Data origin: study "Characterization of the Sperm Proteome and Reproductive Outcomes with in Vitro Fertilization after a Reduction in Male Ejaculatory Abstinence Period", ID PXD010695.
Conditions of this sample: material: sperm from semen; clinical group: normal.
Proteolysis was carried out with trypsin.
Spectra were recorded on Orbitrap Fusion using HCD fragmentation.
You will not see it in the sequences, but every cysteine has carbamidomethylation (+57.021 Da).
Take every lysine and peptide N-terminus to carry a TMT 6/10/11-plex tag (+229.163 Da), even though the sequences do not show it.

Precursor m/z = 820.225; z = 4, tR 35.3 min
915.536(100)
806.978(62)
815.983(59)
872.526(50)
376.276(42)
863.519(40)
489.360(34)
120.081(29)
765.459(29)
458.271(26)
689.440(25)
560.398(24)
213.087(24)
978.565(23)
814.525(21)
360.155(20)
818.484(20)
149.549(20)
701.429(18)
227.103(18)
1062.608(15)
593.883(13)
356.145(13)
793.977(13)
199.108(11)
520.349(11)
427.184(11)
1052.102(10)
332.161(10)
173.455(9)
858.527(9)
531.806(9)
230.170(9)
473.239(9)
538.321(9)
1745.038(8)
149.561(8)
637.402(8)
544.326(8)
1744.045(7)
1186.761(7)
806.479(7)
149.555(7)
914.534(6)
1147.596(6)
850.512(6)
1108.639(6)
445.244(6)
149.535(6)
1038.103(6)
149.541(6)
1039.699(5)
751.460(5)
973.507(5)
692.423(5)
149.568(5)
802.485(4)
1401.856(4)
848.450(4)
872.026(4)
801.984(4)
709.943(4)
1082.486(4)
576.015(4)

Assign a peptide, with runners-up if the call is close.
EKPIIFSQQTLPDFLFPEEALK, 0.99

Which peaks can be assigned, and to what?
[(376.28, "y1"), (489.36, "y2"), (560.40, "y3"), (689.44, "y4"), (818.48, "y5"), (915.54, "y6"), (458.27, "y6 2+"), (1062.61, "y7"), (531.81, "y7 2+"), (1039.70, "b5"), (520.35, "b5 2+"), (1186.76, "b6"), (593.88, "b6 2+"), (637.40, "b7 2+"), (1401.86, "b8"), (701.43, "b8 2+"), (765.46, "b9 2+"), (815.98, "b10 2+"), (1744.05, "b11"), (872.53, "b11 2+"), (978.57, "b13 2+"), (1052.10, "b14 2+"), (1108.64, "b15 2+"), (692.42, "b8-H2O 2+"), (806.98, "b10-H2O 2+"), (863.52, "b11-H2O 2+"), (199.11, "PE-CO internal"), (213.09, "PD internal"), (227.10, "PE internal"), (356.15, "PEE internal"), (360.16, "PDF internal"), (427.18, "PEEA internal"), (473.24, "LPDF internal"), (120.08, "immonium F"), (230.17, "intact tag"), (1745.04, "b11 iso1")]

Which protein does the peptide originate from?
Centrosome-associated protein ALMS1 (ALMS1, Q8TCU4), residues 912 to 933.

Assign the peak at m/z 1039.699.
The ion b5 accounts for m/z 1039.699: the first 5 residues (EKPII), charge 1+.

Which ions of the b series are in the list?
b5, b6, b7, b8, b9, b10, b11, b13, b14 and b15.